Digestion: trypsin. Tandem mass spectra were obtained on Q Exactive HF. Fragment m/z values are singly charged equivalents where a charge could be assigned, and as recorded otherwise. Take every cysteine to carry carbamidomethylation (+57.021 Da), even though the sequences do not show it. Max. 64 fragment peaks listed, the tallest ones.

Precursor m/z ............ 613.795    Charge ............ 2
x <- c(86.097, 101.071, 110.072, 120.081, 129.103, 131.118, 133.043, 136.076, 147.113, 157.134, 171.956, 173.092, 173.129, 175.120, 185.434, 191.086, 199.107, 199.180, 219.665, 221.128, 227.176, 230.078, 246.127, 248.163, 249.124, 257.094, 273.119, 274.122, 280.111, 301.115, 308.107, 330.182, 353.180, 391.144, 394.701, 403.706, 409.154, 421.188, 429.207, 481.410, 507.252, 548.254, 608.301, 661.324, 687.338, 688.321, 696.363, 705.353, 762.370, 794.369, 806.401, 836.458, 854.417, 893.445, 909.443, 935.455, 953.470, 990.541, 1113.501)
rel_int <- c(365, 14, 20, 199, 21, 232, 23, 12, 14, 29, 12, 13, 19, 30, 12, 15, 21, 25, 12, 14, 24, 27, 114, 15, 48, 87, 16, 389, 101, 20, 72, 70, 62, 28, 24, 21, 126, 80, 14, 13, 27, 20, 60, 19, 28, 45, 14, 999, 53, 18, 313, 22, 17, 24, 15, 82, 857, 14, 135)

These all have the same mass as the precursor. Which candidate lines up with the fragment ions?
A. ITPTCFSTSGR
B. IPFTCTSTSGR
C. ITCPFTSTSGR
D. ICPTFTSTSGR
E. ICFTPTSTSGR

Pick E, ICFTPTSTSGR. The matched b and y ions number 3 for A, 4 for B, 4 for C, 6 for D and 11 for E.

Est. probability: 99%
Ion assignments: Imm-L/I = 86.097; Imm-F = 120.081; Imm-C(cam) = 133.043; y1 = 175.120; int. TP = 199.107; int. FT-CO = 221.128; a2 = 246.127; int. FT = 249.124; b2 = 274.122; int. CF-CO = 280.111; int. CF = 308.107; y7²⁺ = 353.180; int. CFT-H2O = 391.144; y8-H2O²⁺ = 394.701; y8²⁺ = 403.706; int. CFT = 409.154; b3 = 421.188; y5 = 507.252; y10-H2O²⁺ = 548.254; y6 = 608.301; y7-H2O = 687.338; y7-NH3 = 688.321; y7 = 705.353; y8 = 806.401; y9-H2O = 935.455; y9 = 953.470; y10 = 1113.501